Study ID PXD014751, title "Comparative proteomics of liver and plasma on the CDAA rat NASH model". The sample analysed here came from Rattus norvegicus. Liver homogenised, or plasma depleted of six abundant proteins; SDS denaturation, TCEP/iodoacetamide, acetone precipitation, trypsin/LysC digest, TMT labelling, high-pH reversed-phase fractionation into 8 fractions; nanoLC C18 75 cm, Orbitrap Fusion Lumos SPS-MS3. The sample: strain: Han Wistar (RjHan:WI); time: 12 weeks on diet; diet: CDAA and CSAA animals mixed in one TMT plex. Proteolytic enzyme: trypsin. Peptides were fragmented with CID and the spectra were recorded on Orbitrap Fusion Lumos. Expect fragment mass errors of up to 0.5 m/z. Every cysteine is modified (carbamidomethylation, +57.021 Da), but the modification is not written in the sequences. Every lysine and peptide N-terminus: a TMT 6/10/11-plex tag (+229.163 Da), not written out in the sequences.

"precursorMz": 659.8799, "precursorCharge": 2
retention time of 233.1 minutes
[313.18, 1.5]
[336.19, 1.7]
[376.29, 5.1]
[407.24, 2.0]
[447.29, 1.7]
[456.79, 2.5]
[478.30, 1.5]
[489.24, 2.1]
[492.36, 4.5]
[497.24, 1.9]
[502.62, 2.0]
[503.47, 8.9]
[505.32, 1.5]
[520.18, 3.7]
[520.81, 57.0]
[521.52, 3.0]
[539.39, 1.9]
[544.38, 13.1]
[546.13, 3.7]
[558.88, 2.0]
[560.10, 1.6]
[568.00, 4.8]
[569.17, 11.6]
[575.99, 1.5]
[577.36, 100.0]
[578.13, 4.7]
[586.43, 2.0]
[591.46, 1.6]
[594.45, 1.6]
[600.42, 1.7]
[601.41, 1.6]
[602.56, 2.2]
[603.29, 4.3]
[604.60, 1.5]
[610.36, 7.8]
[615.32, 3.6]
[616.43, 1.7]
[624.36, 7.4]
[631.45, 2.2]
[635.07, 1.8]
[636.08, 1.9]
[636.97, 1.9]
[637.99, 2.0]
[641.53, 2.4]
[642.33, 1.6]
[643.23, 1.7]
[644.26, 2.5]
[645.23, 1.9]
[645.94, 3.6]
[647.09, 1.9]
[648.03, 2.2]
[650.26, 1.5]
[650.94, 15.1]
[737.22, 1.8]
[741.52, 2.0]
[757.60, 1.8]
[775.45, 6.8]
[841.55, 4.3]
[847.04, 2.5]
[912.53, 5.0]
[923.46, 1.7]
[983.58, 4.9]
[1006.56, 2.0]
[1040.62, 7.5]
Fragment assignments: y8 = 775.45; b4 = 544.38; b5 = 641.53; b7 = 841.55; b8 = 912.53; b9 = 983.58; b10 = 1040.62; b5-NH3 = 624.36; parent-H2O++ = 650.94
Call: AGSVPSLAAGLF (prob. 0.90)
PTMs: only the fixed ones
Chemical formula: C58[13C]4H100N13[15N]O17
Mass error: -3.3 ppm
Intensity explained: 18%
Cleavages seen: 6 of 11
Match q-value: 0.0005
Order not shown by the fragments: A1-V4, S6-L7, L11-F12